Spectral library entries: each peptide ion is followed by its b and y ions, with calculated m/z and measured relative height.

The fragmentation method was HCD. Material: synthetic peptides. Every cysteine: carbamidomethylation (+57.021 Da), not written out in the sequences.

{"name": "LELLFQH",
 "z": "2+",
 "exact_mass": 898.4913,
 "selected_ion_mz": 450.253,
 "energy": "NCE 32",
 "data": [[156.077, 90, "y1"], [243.134, 100, "b2"], [272.648, 2, "y4^2"], [284.135, 21, "y2"], [356.218, 19, "b3"], [431.204, 51, "y3"], [544.288, 30, "y4"], [657.372, 44, "y5"], [786.414, 14, "y6"]]}

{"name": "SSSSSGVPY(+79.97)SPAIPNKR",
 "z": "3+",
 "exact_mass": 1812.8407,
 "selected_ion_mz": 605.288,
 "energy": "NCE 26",
 "data": [[175.071, 9, "b2"], [175.119, 1, "y1"], [262.103, 1, "b3"], [314.200, 1, "y5^2"], [349.135, 1, "b4"], [398.245, 1, "y7^2"], [514.310, 12, "y4"], [592.257, 2, "b7"], [611.803, 100, "y10^2"], [627.394, 2, "y5"], [661.337, 7, "y11^2"], [689.848, 15, "y12^2"], [733.364, 15, "y13^2"], [776.880, 7, "y14^2"], [795.484, 3, "y7"], [820.396, 7, "y15^2"], [882.516, 2, "y8"], [1222.598, 6, "y10"]]}

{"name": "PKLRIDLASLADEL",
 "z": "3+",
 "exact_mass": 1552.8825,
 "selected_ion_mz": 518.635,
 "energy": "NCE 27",
 "data": [[132.102, 45, "y1"], [226.155, 2, "b2"], [261.145, 4, "y2"], [376.171, 3, "y3"], [454.290, 5, "b8^2"], [497.806, 20, "b9^2"], [554.348, 45, "b10^2"], [589.866, 56, "b11^2"], [647.380, 100, "b12^2"], [711.901, 71, "b13^2"], [723.451, 2, "b6"], [836.535, 2, "b7"], [907.572, 4, "b8"], [994.604, 5, "b9"], [1107.688, 2, "b10"]]}

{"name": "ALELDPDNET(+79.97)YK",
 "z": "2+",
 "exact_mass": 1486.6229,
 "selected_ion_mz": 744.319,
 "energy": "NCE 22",
 "data": [[147.113, 3, "y1"], [185.128, 32, "b2"], [310.176, 3, "y2"], [314.171, 46, "b3"], [427.255, 17, "b4"], [473.681, 7, "y7^2"], [491.190, 2, "y3"], [531.195, 3, "y8^2"], [542.282, 41, "b5"], [587.737, 2, "y9^2"], [620.233, 1, "y4"], [639.335, 1, "b6"], [652.258, 25, "y10^2"], [708.800, 6, "y11^2"], [734.276, 3, "y5"], [946.355, 100, "y7"], [997.447, 2, "b9"], [1061.382, 53, "y8"], [1174.466, 33, "y9"], [1303.509, 13, "y10"]]}

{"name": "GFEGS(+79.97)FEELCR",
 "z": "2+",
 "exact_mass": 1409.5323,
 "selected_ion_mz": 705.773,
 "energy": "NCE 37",
 "data": [[175.119, 49, "y1"], [205.097, 63, "b2"], [334.140, 8, "b3"], [335.150, 39, "y2"], [448.234, 62, "y3"], [577.276, 100, "y4"], [706.319, 100, "y5"], [853.387, 41, "y6"]]}

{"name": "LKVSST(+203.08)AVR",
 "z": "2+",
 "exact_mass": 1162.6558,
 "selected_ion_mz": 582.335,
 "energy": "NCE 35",
 "data": [[175.119, 16, "y1"], [242.186, 30, "b2"], [341.255, 17, "b3"], [649.352, 2, "y4"], [736.384, 9, "y5"], [823.416, 50, "y6"], [922.484, 100, "y7"]]}

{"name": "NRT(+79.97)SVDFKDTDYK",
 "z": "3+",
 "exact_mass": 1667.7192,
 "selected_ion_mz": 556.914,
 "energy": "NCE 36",
 "data": [[147.113, 78, "y1"], [271.151, 19, "b2"], [310.176, 100, "y2"], [425.203, 4, "y3"], [452.165, 8, "b3"], [458.724, 6, "y7^2"], [526.251, 18, "y4"], [539.197, 5, "b4"], [572.245, 5, "b9^2"], [638.266, 21, "b5"], [641.278, 58, "y5"], [753.293, 41, "b6"], [769.373, 22, "y6"], [900.361, 11, "b7"]]}

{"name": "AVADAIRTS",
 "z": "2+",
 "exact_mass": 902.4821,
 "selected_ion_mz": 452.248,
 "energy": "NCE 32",
 "data": [[171.113, 29, "b2"], [242.150, 2, "b3"], [357.177, 2, "b4"], [363.199, 6, "y3"], [476.283, 10, "y4"], [547.320, 39, "y5"], [662.347, 35, "y6"], [733.384, 100, "y7"], [832.452, 2, "y8"]]}

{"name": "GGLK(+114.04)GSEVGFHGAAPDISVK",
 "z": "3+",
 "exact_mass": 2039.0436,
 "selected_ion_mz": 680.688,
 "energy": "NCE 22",
 "data": [[147.113, 3, "y1"], [228.134, 3, "b3"], [246.181, 1, "y2"], [446.297, 10, "y4"], [470.272, 36, "b4"], [497.769, 6, "y10^2"], [527.294, 3, "b5"], [571.304, 2, "y11^2"], [592.296, 8, "b11^2"], [599.814, 8, "y12^2"], [614.326, 2, "b6"], [620.807, 2, "b12^2"], [649.349, 8, "y13^2"], [656.326, 5, "b13^2"], [658.377, 2, "y6"], [691.844, 3, "b14^2"], [713.870, 6, "y14^2"], [729.414, 2, "y7"], [743.368, 4, "b7"], [757.386, 12, "y15^2"], [785.897, 100, "y16^2"], [797.884, 12, "b16^2"], [800.451, 3, "y8"], [842.437, 4, "b8"], [857.473, 10, "y9"], [897.942, 4, "b18^2"], [906.966, 20, "y17^2"], [947.476, 5, "b19^2"], [1046.526, 3, "b10"]]}

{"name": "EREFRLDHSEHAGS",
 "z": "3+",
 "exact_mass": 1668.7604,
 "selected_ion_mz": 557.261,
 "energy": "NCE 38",
 "data": [[106.050, 13, "y1"], [163.071, 8, "y2"], [234.108, 2, "y3"], [286.151, 3, "b2"], [359.685, 5, "b5^2"], [371.167, 6, "y4"], [415.194, 5, "b3"], [473.741, 60, "b7^2"], [542.270, 11, "b8^2"], [562.262, 2, "b4"], [585.786, 21, "b9^2"], [628.294, 4, "y11^2"], [650.307, 100, "b10^2"], [718.837, 15, "b11^2"], [724.301, 4, "y7"], [754.355, 1, "b12^2"], [946.474, 4, "b7"]]}

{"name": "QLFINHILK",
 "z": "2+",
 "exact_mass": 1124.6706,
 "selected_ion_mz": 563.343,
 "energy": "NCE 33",
 "data": [[147.113, 42, "y1"], [242.150, 21, "b2"], [260.197, 41, "y2"], [369.237, 11, "y6^2"], [373.281, 10, "y3"], [389.218, 15, "b3"], [442.771, 24, "y7^2"], [499.313, 8, "y8^2"], [510.340, 20, "y4"], [624.383, 65, "y5"], [737.467, 49, "y6"], [884.535, 100, "y7"], [997.619, 11, "y8"]]}